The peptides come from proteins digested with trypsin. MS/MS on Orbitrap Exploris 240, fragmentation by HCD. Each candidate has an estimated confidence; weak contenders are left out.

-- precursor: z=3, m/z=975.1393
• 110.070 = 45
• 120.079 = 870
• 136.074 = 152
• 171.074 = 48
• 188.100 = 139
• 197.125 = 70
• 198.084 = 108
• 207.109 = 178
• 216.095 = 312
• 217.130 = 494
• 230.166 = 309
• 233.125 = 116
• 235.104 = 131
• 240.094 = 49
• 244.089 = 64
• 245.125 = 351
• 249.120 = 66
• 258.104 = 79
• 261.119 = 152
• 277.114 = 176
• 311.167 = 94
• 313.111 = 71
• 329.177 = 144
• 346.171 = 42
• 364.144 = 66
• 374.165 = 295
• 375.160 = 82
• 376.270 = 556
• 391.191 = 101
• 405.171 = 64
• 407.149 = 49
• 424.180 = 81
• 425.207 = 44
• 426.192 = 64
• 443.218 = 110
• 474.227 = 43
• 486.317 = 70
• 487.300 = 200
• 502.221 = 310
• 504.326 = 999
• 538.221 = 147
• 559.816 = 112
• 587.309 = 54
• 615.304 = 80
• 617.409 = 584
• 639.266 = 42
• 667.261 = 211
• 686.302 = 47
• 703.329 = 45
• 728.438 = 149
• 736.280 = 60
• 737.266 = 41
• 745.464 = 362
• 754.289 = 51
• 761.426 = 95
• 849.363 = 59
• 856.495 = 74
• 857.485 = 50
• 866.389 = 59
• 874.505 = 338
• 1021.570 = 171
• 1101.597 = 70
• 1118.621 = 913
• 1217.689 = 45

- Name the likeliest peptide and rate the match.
  NTLNPYYNESFSFEVPFEQIQK[TMT6plex] - firm

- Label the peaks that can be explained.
  376.270 y1; 504.326 y2; 617.409 y3; 745.464 y4; 874.505 y5; 1021.570 y6; 1118.621 y7; 559.816 y7 2+; 1217.689 y8; 216.095 b2; 329.177 b3; 443.218 b4; 703.329 b6; 866.389 b7; 486.317 y2-H2O; 487.300 y2-NH3; 728.438 y4-NH3; 856.495 y5-H2O; 857.485 y5-NH3; 1101.597 y7-NH3; 198.084 b2-H2O; 311.167 b3-H2O; 425.207 b4-H2O; 426.192 b4-NH3; 686.302 b6-NH3; 849.363 b7-NH3; 188.100 a2; 197.125 int VP; 207.109 int SF-CO; 217.130 int PF-CO; 233.125 int PY-CO; 235.104 int SF; 240.094 int EQ-H2O; 244.089 int NE; 245.125 int PF; 249.120 int FE-CO; 258.104 int EQ; 261.119 int PY; 277.114 int FE; 364.144 int ESF; 374.165 int PFE; 375.160 int NPY; 405.171 int FEQ; 407.149 int YNE; 424.180 int PYY; 502.221 int PFEQ; 538.221 int NPYY; 615.304 int PFEQI; 667.261 int PYYNE; 754.289 int PYYNES; 120.079 imm F; 136.074 imm Y; 230.166 cleaved tag

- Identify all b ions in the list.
  b2, b3, b4, b6 and b7.

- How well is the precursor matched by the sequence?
  The error is -10.9 ppm, given a calculated m/z of 975.1499.